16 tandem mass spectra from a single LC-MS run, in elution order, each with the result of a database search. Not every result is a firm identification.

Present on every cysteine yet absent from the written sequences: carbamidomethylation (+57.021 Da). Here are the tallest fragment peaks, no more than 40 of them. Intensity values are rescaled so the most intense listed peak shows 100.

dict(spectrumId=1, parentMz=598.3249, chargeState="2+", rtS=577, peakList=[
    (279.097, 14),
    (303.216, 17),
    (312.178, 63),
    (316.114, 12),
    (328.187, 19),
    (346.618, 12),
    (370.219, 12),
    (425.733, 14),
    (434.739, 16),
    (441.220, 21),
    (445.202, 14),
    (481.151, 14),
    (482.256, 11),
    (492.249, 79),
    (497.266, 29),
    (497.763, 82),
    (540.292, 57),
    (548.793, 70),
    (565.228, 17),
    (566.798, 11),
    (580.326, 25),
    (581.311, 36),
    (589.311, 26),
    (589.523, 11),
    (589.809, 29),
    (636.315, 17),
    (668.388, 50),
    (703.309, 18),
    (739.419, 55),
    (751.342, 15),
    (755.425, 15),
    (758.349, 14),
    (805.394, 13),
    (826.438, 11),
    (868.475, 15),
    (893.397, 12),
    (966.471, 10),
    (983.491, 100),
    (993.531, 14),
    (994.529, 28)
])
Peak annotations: {"y2": 312.178, "y3": 441.220, "y4": 540.292, "y5": 668.388, "y6": 739.419, "y6(2+)": 370.219, "y7": 868.475, "y7(2+)": 434.739, "y8": 983.491, "y8(2+)": 492.249, "y9(2+)": 548.793, "b3": 328.187, "b7": 755.425, "y7-H2O(2+)": 425.733, "y8-NH3": 966.471, "prec-H2O(2+)": 589.311, "prec-NH3(2+)": 589.809, "int(DEA)": 316.114}
Candidate sequences:
#1 VLDEAKVEHR	0.99
Error: -0.4 ppm; Intensity explained: 60%; Cleavages seen: 8 of 9; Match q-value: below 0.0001; Precursor neutral mass: 1194.635 Da; Residues the ladder does not order: H9-R10

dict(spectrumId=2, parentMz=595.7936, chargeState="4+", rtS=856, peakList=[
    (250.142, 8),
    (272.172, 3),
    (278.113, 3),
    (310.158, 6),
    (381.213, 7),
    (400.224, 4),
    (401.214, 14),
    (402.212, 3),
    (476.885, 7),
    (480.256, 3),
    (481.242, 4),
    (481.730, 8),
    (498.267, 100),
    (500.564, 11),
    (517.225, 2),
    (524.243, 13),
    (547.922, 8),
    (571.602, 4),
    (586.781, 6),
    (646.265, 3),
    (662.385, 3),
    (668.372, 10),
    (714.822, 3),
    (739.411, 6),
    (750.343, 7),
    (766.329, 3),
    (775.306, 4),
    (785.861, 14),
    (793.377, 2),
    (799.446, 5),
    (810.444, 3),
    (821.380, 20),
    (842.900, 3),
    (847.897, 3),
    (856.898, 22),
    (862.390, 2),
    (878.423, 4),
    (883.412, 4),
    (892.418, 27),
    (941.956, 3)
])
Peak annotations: {"y14(2+)": 785.861, "y15(2+)": 821.380, "y16(2+)": 856.898, "y17(2+)": 892.418, "y16-H2O(2+)": 847.897, "y17-H2O(2+)": 883.412}
Candidate sequences:
#1 LPLMAAAAALAFWGCSSNSANTR	0.60
Precursor neutral mass: 2379.145 Da

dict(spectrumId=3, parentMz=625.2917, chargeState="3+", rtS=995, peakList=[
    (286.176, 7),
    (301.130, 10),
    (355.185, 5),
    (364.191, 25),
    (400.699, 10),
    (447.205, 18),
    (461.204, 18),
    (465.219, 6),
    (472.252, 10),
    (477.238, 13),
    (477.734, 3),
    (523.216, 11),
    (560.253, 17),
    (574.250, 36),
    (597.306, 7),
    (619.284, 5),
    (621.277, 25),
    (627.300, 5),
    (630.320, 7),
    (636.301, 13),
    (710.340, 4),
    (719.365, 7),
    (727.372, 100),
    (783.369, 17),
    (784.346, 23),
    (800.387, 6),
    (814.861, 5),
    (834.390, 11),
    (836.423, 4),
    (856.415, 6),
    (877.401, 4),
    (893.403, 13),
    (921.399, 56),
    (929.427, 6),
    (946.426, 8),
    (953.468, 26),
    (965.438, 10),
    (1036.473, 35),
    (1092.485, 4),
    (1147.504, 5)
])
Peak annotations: {"y4": 472.252, "y6": 630.320, "y7": 727.372, "y7(2+)": 364.191, "y8": 856.415, "y9": 953.468, "y9(2+)": 477.238, "y11(2+)": 627.300, "b4": 621.277, "b5": 784.346, "b6": 921.399, "b6(2+)": 461.204, "b8": 1147.504, "b8(2+)": 574.250, "b13(2+)": 814.861, "y7-NH3": 710.340, "y7-H2O(2+)": 355.185, "a6": 893.403, "prec-H2O(3+)": 619.284, "int(YH)": 301.130}
Candidate sequences:
#1 WRYDYHPEPGTPEAR	0.99
Error: -0.6 ppm; Intensity explained: 66%; Cleavages seen: 8 of 14; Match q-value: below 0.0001; Precursor neutral mass: 1872.853 Da; Residues the ladder does not order: W1-D4, G10-T11, P12-E13, A14-R15
Likely co-fragmented peptide: RKVEDGDEYFICSEK (3+), giving y4 523.216, y5 636.301, y6 783.369, b7 800.387, b8 929.427

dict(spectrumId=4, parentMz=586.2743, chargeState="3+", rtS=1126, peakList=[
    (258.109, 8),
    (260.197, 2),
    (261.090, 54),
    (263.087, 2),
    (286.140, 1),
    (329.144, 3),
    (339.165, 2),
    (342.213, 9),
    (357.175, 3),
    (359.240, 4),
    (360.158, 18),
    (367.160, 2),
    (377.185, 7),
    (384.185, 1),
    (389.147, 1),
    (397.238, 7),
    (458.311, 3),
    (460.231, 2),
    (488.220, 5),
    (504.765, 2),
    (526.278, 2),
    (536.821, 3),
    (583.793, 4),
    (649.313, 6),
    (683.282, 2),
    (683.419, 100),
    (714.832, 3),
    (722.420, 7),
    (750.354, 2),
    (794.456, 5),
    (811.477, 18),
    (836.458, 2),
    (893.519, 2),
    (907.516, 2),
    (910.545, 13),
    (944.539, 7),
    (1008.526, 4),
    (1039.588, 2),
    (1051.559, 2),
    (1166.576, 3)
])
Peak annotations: {"y2": 260.197, "y6": 722.420, "y7": 836.458, "y10": 1051.559, "y10(2+)": 526.278, "y11": 1166.576, "y11(2+)": 583.793, "y12(2+)": 649.313, "y13(2+)": 714.832, "y14(2+)": 750.354, "b3": 258.109, "b4": 329.144}
Candidate sequences:
#1 AGEAMMDGSANPHDILK	0.90
Error: +5.2 ppm; Intensity explained: 13%; Cleavages seen: 8 of 16; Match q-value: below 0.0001; Precursor neutral mass: 1755.801 Da; Residues the ladder does not order: A1-E3, G8-A10, P12-I15, L16-K17
Likely co-fragmented peptide: MEVQPGAVALR (2+), giving b2 261.090, y3 359.240, b3 360.158, y4 458.311, b4 488.220, y7 683.419, y8 811.477, y9 910.545, y10 1039.588

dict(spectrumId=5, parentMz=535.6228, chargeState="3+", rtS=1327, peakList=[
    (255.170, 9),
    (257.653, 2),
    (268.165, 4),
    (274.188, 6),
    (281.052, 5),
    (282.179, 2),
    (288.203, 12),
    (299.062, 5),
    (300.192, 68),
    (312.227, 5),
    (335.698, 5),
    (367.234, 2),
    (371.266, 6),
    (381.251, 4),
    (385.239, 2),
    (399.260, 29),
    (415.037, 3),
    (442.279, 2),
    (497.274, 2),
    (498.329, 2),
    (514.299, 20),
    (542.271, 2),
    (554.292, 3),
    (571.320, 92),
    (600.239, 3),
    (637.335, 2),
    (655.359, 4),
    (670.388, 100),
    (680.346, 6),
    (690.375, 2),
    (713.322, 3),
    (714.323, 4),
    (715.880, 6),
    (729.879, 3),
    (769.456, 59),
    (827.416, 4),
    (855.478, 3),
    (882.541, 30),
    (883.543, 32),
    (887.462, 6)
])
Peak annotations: {"b12(2+)": 680.346, "b13(2+)": 729.879}
Candidate sequences:
#1 GRPEDRPFFIGSVK	0.60
Precursor neutral mass: 1603.847 Da
Likely co-fragmented peptide: SVIVVGPELR (2+), giving y2 288.203, b3 300.192, b4 399.260, b5 498.329, y4 514.299, y5 571.320, y6 670.388, y7 769.456, y8 882.541

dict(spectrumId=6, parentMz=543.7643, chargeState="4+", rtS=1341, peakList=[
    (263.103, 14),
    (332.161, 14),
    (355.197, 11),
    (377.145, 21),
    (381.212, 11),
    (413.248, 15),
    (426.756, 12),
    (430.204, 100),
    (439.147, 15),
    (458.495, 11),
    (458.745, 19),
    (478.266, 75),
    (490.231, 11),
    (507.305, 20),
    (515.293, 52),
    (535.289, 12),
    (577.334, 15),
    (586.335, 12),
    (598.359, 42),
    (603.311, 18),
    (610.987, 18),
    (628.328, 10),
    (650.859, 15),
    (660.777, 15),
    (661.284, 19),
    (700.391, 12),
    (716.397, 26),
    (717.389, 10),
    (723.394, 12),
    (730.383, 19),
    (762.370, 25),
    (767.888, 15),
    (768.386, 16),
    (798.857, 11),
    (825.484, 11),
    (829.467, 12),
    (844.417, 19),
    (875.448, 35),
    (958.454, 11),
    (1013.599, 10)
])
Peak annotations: {"y3": 381.212, "y4": 478.266, "y5": 577.334, "y7(2+)": 426.756, "y13(2+)": 767.888, "y16(3+)": 610.987, "y16(4+)": 458.495, "b4": 439.147, "b12(2+)": 660.777, "int(PYA)": 332.161, "y16(4+) iso1": 458.745, "b12(2+) iso1": 661.284, "y13(2+) iso1": 768.386}
Candidate sequences:
#1 [Gln->pyro-Glu]-QDDPAKPGHFDEFKVPYAK	0.90
Error: -2.0 ppm; Intensity explained: 31%; Cleavages seen: 7 of 18; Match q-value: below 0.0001; Precursor neutral mass: 2171.028 Da; Residues the ladder does not order: Q1-D3, A5-K6, P7-E12, F13-K14, Y17-K19

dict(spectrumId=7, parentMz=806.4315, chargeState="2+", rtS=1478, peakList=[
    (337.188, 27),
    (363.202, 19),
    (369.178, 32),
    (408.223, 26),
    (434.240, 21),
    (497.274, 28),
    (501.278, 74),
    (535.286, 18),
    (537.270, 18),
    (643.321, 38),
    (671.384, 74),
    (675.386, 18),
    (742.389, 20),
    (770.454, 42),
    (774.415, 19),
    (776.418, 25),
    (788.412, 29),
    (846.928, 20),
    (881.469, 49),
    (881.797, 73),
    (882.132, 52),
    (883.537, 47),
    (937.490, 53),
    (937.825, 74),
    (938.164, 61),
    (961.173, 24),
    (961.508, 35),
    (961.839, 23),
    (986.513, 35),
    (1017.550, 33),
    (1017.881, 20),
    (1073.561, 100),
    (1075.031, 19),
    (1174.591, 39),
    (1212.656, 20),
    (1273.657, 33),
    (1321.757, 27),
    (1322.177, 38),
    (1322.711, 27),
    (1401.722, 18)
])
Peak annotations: {"y5": 501.278, "y7": 671.384, "y8": 770.454, "y9": 883.537, "y12": 1212.656, "y13-H2O": 1322.711}
Candidate sequences:
#1 LTGQDDVLVGIPTAGR	0.90
Error: -8.9 ppm; Intensity explained: 20%; Cleavages seen: 5 of 15; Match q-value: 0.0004; Precursor neutral mass: 1610.848 Da; Residues the ladder does not order: L1-Q4, D5-V7, G10-I11, P12-R16

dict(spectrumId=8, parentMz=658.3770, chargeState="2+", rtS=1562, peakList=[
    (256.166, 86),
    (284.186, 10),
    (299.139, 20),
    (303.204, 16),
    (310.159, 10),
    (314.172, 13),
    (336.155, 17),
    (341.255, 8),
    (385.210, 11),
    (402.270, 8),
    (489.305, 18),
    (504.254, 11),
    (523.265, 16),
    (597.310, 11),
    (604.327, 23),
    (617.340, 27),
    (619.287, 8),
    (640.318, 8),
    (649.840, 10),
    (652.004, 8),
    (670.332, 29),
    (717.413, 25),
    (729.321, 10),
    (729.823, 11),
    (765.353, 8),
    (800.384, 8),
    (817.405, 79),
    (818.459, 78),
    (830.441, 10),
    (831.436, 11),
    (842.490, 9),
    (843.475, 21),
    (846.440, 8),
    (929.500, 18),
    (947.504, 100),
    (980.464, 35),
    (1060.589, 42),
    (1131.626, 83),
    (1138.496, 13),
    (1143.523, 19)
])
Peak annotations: {"y3": 303.204, "y4": 402.270, "y5": 489.305, "y6": 604.327, "y7": 717.413, "y8": 818.459, "y9": 947.504, "y10": 1060.589, "y11": 1131.626, "b3": 256.166, "y9-H2O": 929.500, "int(ALE)": 314.172}
Candidate sequences:
#1 AIALETLDSVGVK	0.99
Error: -0.0 ppm; Intensity explained: 53%; Cleavages seen: 9 of 12; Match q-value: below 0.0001; Precursor neutral mass: 1314.739 Da; Residues the ladder does not order: A1-I2, G11-K13

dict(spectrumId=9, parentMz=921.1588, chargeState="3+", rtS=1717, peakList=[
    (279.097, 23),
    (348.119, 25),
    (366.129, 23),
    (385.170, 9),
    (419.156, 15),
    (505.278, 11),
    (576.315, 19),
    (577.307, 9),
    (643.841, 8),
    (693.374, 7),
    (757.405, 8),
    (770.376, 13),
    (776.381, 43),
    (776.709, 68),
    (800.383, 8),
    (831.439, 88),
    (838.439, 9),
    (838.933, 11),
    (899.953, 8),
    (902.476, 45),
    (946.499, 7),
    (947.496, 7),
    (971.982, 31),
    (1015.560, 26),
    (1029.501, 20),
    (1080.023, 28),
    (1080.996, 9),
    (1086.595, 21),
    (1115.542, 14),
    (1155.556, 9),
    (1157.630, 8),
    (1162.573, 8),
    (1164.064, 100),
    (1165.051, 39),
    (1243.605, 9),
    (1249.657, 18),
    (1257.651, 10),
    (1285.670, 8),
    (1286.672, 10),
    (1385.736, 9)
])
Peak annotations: {"y8": 831.439, "y9": 902.476, "y10": 1015.560, "y11": 1086.595, "y12": 1249.657, "b4": 505.278, "b5": 576.315, "b9": 946.499, "b12": 1285.670, "b15(2+)": 838.439, "b15(2+) iso1": 838.933, "b9 iso1": 947.496, "b12 iso1": 1286.672}
Candidate sequences:
#1 KYNVAPVSSPIEVQYAIAPGTAMVQK	0.90
Error: +0.9 ppm; Intensity explained: 33%; Cleavages seen: 9 of 25; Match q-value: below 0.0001; Precursor neutral mass: 2760.455 Da; Residues the ladder does not order: K1-V4, P6-S9, P10-E12, V13-Q14, P19-K26

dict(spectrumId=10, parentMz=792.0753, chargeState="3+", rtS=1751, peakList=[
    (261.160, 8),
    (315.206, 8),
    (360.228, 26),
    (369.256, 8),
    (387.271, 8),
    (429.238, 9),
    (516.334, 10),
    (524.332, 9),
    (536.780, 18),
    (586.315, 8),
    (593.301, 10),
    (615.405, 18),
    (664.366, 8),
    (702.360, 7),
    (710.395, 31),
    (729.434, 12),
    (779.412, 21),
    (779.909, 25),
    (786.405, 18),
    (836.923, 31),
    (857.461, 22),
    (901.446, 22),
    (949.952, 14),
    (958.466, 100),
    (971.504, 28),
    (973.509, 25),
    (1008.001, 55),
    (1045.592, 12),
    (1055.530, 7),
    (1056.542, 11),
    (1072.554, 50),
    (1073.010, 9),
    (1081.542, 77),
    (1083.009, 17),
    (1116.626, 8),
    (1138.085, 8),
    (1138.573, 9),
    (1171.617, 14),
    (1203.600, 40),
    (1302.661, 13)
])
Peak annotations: {"y11(2+)": 664.366, "y13(2+)": 779.412, "y14(2+)": 836.923, "y15(2+)": 901.446, "y16(2+)": 958.466, "y17(2+)": 1008.001, "y18(2+)": 1081.542, "y19(2+)": 1138.085, "b3": 360.228, "y16-NH3(2+)": 949.952, "prec-NH3(3+)": 786.405, "int(LF)": 261.160, "y13(2+) iso1": 779.909}
Candidate sequences:
#1 VLFVNEDTEVTNFGEHLVRR	0.90
Error: -1.5 ppm; Intensity explained: 49%; Cleavages seen: 8 of 19; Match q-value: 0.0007; Precursor neutral mass: 2373.204 Da; Residues the ladder does not order: T8-E9, V10-R20

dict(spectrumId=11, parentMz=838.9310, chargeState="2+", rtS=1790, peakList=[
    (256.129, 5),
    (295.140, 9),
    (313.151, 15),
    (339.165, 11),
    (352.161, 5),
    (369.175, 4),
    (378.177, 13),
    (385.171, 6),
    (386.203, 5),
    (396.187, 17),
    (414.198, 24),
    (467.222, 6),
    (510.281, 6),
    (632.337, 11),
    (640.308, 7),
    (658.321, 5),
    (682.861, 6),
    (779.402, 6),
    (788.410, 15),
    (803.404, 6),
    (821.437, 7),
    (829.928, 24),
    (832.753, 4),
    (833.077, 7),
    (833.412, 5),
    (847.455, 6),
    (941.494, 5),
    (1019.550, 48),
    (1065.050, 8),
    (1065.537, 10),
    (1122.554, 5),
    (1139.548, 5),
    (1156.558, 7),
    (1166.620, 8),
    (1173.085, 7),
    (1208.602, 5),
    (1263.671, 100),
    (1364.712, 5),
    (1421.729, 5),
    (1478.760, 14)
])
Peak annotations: {"y3": 467.222, "y6": 821.437, "y8": 1019.550, "y8(2+)": 510.281, "y9": 1166.620, "y10": 1263.671, "y10(2+)": 632.337, "y11": 1364.712, "y11(2+)": 682.861, "y12": 1421.729, "y13": 1478.760, "y14(2+)": 788.410, "b3": 256.129, "b4": 313.151, "b5": 414.198, "b7": 658.321, "y14-H2O(2+)": 779.402, "b4-H2O": 295.140, "b5-H2O": 396.187, "b7-H2O": 640.308, "a5": 386.203, "prec-H2O(2+)": 829.928}
Candidate sequences:
#1 TPGGTPFPTQLLYER	0.90
Error: -5.7 ppm; Intensity explained: 75%; Cleavages seen: 9 of 14; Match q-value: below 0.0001; Precursor neutral mass: 1675.847 Da; Residues the ladder does not order: P8-T9, Q10-L12, Y13-R15

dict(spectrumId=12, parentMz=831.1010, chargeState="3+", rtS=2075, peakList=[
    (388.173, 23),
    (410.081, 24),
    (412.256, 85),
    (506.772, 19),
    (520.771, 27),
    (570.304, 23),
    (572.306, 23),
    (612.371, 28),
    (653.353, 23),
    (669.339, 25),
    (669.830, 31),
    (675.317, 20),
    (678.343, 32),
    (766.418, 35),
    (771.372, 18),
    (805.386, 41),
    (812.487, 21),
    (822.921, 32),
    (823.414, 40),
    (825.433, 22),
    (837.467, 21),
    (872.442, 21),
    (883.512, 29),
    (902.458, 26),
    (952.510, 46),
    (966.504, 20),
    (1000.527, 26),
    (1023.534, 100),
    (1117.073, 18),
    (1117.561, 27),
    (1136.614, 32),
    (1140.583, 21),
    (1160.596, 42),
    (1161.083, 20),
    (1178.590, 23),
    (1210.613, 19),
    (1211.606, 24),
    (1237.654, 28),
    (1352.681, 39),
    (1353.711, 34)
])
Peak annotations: {"y5": 653.353, "y7": 837.467, "y8": 952.510, "y9": 1023.534, "y10": 1136.614, "y11": 1237.654, "y12": 1352.681, "b8": 872.442, "b10(2+)": 520.771, "b11(2+)": 570.304, "b13(2+)": 678.343, "b13-H2O(2+)": 669.339, "b13-NH3(2+)": 669.830, "prec-NH3(3+)": 825.433}
Candidate sequences:
#1 DKLDKGTNPAVDTLADALYTELK	0.45
#2 DKLDKGTNPAVDTLADALYTEIK	0.45
These differ only by I and L, which have the same mass.
Precursor neutral mass: 2490.281 Da

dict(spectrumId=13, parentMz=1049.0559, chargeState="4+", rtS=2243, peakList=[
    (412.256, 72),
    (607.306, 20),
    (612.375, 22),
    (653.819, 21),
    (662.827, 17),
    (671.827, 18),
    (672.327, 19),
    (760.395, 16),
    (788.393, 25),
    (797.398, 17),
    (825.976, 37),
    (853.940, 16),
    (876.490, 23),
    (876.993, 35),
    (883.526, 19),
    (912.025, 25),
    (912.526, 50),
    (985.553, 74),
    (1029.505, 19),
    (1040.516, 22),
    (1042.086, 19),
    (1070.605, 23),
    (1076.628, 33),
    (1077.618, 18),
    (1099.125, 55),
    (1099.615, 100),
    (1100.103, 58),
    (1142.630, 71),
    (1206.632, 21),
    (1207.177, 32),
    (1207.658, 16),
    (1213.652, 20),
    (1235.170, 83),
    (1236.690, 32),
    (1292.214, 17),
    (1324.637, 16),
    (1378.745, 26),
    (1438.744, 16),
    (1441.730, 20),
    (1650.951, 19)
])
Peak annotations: {"y10": 1076.628, "y15": 1650.951, "y15(2+)": 825.976, "y16(2+)": 876.490, "y17(2+)": 912.025, "y18(2+)": 985.553, "y19(2+)": 1042.086, "y20(2+)": 1070.605, "y21(2+)": 1099.125, "y22(2+)": 1142.630, "y24(2+)": 1235.170, "y27(2+)": 1378.745, "b6": 760.395, "b12": 1324.637, "b12(2+)": 662.827, "b12-H2O(2+)": 653.819, "b15-H2O(2+)": 797.398, "b16-H2O(2+)": 853.940, "y16(2+) iso1": 876.993, "y17(2+) iso1": 912.526}
Candidate sequences:
#1 LKM[Oxidation]EELTGGTFTISSLGQSGGLFATPIINHPEVGILGVHR	0.90
Error: -1.1 ppm; Intensity explained: 54%; Cleavages seen: 13 of 39; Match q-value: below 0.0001; Precursor neutral mass: 4192.194 Da; Residues the ladder does not order: L1-L6, T7-T12, S14-L16, G17-Q18, P26-H30, P31-R40

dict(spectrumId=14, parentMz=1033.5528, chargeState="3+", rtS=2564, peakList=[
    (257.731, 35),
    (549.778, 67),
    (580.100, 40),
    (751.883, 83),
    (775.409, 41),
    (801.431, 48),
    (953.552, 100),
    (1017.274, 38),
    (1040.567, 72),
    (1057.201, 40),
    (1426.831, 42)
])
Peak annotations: {"y9": 953.552, "y10": 1040.567, "b9(2+)": 549.778, "b12(2+)": 751.883, "b13(2+)": 801.431}
Candidate sequences:
#1 [Gln->pyro-Glu]-QNHHLFQPLLYQVATATLSPSEIAAPLR	0.60
Precursor neutral mass: 3097.637 Da

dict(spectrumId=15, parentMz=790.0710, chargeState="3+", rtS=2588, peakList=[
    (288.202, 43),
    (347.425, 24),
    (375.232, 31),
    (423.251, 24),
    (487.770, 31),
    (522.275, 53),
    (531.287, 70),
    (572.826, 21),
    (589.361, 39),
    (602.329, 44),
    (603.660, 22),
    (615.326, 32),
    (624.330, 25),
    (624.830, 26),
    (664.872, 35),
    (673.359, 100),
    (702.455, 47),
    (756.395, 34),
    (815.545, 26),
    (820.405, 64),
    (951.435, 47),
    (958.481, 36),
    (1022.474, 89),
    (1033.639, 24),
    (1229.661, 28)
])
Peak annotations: {"y2": 288.202, "y4": 531.287, "y5": 602.329, "y6": 673.359, "y7": 820.405, "y8": 951.435, "y9": 1022.474, "b12(2+)": 624.330, "y7-CH4SO": 756.395, "b12-H2O": 1229.661, "b12-H2O(2+)": 615.326, "b12(2+) iso1": 624.830}
Candidate sequences:
#1 VSPLDVHAVLESVAMM[Oxidation]AANEIR	0.85
Error: -0.6 ppm; Intensity explained: 59%; Cleavages seen: 8 of 21; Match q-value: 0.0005; Precursor neutral mass: 2367.191 Da; Residues the ladder does not order: V1-S12, N19-E20, I21-R22

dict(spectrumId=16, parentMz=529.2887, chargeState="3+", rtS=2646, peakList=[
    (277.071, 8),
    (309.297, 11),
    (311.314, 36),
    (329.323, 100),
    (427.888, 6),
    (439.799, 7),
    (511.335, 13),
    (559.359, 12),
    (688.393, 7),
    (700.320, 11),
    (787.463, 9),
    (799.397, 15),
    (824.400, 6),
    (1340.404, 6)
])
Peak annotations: {"y5": 559.359, "y6": 688.393, "y7": 787.463, "b6": 700.320, "b7": 799.397}
Candidate sequences:
#1 HNIGFMVVEALLSR	0.90
Error: -0.2 ppm; Intensity explained: 22%; Cleavages seen: 4 of 13; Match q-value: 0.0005; Precursor neutral mass: 1584.844 Da; Residues the ladder does not order: H1-M6, A10-R14

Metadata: The material is from Myxococcus xanthus. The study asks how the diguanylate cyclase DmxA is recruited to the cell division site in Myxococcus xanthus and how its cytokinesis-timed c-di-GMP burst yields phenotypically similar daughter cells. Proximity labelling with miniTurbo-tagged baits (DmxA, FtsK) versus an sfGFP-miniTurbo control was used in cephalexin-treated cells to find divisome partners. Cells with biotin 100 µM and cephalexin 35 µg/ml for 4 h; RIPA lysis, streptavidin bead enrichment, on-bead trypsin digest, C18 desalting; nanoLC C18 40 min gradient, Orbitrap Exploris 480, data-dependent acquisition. Recorded for this sample: material: cells; treatment: biotin 100 µM and cephalexin 35 µg/ml; time: 4 h; medium: 1% CTT liquid medium; extract: streptavidin enrichment of biotinylated proteins, on-bead tryptic digest. Digestion protease: trypsin. Run on Orbitrap Exploris 480, fragmented with HCD.